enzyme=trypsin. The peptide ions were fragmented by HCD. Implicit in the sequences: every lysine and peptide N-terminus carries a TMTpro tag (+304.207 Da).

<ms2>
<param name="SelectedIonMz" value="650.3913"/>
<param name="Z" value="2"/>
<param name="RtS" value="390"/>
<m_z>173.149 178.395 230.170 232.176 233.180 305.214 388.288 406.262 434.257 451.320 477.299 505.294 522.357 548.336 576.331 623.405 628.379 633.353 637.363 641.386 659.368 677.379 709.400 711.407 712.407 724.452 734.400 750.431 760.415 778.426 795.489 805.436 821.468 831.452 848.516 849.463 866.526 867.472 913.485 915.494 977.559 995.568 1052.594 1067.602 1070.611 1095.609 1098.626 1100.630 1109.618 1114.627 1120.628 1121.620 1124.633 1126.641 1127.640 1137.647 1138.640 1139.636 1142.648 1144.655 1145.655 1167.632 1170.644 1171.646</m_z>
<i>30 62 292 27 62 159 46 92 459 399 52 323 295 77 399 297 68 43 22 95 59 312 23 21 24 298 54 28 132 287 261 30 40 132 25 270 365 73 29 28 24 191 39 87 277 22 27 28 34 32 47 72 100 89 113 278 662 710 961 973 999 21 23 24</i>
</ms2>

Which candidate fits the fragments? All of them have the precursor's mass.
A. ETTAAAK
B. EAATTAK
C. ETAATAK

B

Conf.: 0.99
Labelled peaks:
* 451.320 = y1
* 522.357 = y2
* 623.405 = y3
* 724.452 = y4
* 795.489 = y5
* 866.526 = y6
* 434.257 = b1
* 505.294 = b2
* 576.331 = b3
* 677.379 = b4
* 778.426 = b5
* 849.463 = b6
* 848.516 = y6-H2O
* 659.368 = b4-H2O
* 760.415 = b5-H2O
* 831.452 = b6-H2O
* 406.262 = a1
* 477.299 = a2
* 548.336 = a3
* 750.431 = a5
* 821.468 = a6
* 641.386 = precursor-H2O²⁺
* 305.214 = tag ion